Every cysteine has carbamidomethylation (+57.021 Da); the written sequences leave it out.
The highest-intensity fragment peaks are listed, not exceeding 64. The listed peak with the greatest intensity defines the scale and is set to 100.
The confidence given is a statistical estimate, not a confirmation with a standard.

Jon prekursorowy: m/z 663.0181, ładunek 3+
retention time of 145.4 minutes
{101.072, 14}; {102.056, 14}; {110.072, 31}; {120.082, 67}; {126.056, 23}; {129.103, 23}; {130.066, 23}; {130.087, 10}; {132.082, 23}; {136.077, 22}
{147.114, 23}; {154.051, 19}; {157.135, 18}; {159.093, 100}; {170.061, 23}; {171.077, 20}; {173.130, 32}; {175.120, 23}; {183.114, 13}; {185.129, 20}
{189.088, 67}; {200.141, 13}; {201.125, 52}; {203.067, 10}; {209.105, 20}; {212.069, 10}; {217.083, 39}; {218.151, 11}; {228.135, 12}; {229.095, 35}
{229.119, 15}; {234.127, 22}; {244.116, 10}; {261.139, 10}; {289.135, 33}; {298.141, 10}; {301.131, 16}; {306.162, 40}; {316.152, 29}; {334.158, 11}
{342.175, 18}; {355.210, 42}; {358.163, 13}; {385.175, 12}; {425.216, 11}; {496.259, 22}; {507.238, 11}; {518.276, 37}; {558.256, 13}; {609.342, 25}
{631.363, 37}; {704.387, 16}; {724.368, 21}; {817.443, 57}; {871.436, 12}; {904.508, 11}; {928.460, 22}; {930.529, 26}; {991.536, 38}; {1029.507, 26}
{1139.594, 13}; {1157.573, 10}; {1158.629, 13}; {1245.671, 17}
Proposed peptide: SENNLALSDLLWLYHAK, 0.99
Modified residues: none; Matched intensity: 56%; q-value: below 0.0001; Organism: Candida albicans; Precursor neutral mass: 1986.032 Da
Marked peaks: 159.093 immonium W; 189.088 a2; 817.443 y6; 201.125 y2-NH3; 355.210 y3; 217.083 b2; 518.276 y4; 631.363 y5; 229.095 internal NN; 110.072 immonium H; 316.152 internal LSD; 930.529 y7; 129.103 y1-H2O; 147.114 y1; 136.077 immonium Y; 724.368 b7-H2O; 209.105 internal HA; 185.129 internal LA; 157.135 internal LA-CO; 1245.671 y10; 301.131 internal YH; 229.119 internal DL; 102.056 immonium E; 200.141 y2-H2O; 558.256 b5; 1158.629 y9; 228.135 internal NL; 218.151 y2; 203.067 internal SD; 130.087 y1-NH3; 298.141 internal LSD-H2O

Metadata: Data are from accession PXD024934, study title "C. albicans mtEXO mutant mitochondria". The origin of the sample is Candida albicans. Sample details: material: isolated mitochondria; extract: FASP trypsin digest. The digestion used trypsin. Instrument: LTQ Orbitrap Elite; fragmentation: HCD.